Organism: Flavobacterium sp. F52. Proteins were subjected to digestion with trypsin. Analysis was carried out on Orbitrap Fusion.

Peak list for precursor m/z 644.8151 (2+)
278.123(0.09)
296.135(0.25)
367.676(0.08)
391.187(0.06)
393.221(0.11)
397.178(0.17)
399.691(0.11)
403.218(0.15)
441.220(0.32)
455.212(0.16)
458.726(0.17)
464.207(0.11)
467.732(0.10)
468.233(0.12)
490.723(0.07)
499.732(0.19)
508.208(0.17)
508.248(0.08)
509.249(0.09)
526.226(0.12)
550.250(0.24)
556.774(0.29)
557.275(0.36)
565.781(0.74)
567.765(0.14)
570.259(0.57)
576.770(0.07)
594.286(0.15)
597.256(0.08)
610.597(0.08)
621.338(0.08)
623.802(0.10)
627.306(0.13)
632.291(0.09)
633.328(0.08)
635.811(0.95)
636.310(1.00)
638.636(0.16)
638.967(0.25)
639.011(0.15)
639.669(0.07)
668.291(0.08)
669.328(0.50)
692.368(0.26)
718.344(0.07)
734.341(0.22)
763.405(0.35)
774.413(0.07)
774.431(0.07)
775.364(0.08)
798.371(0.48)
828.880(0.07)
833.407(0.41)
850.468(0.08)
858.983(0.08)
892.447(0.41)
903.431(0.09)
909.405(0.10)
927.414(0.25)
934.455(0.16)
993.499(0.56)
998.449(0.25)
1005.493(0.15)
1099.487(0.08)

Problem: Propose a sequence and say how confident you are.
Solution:
1. TGHTEAAIDFAR 0.99

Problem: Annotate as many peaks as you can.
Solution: {"precursor-NH3(2+)": 636.310, "precursor-H2O(2+)": 635.811, "y10(2+)": 565.781, "y9": 993.499, "y8": 892.447, "y10-NH3(2+)": 557.275, "y7": 763.405, "y10-H2O(2+)": 556.774, "y6": 692.368, "b3": 296.135, "b4": 397.178, "b5-H2O": 508.208, "y11(2+)": 594.286, "b5": 526.226, "y3": 393.221, "b3-H2O": 278.123, "y5": 621.338, "b6": 597.256, "b7": 668.291, "y4": 508.248, "b8(2+)": 391.187}

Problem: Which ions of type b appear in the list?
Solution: b3, b4, b5, b6, b7 and b8.

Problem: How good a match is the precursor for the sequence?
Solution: Computed m/z 644.8177, giving -4.0 ppm error.

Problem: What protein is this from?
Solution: 3,4-dihydroxy-2-butanone 4-phosphate synthase (ribB, A0AA94F4R8, Flavobacterium columnare), residues 147 to 158; it is shared, with other genes numbering 3.